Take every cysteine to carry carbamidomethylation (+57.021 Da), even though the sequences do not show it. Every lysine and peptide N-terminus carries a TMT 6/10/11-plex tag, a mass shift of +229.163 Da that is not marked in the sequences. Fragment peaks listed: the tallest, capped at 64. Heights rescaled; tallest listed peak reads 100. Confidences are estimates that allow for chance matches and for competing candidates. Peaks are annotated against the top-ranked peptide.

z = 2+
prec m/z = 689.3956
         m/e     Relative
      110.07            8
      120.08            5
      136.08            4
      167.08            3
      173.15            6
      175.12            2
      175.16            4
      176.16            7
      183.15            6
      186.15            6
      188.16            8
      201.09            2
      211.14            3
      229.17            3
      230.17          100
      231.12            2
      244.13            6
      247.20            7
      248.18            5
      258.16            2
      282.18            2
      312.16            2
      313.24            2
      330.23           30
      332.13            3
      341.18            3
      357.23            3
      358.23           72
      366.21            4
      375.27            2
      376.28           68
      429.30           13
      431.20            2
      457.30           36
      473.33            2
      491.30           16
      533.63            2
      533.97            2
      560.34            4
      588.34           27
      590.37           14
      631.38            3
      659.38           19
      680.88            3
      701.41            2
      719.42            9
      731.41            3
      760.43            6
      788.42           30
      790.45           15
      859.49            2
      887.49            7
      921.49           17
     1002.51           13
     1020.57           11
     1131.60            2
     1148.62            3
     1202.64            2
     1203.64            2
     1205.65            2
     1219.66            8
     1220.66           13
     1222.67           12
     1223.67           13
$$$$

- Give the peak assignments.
  * 376.28 = y1
* 491.30 = y2
* 590.37 = y3
* 719.42 = y4
* 790.45 = y5
* 921.49 = y6
* 1020.57 = y7
* 358.23 = b1
* 457.30 = b2
* 588.34 = b3
* 659.38 = b4
* 788.42 = b5
* 887.49 = b6
* 1002.51 = b7
* 701.41 = y4-H2O
* 330.23 = a1
* 429.30 = a2
* 560.34 = a3
* 631.38 = a4
* 760.43 = a5
* 859.49 = a6
* 680.88 = p-NH3++
* 201.09 = internal AE
* 231.12 = internal VM
* 332.13 = internal MAE
* 431.20 = internal VMAE
* 230.17 = cleaved tag

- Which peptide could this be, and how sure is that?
    QVMAEVN(deam)K (prob. 99%)

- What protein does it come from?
  Phospholipid-transporting ATPase ABCA1 (Abca1, P41233), residues 394 to 401.

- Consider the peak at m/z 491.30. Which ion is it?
  m/z 491.30 represents y2, namely the last 2 residues (NK), charge 1+.

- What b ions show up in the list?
  b1, b2, b3, b4, b5, b6 and b7.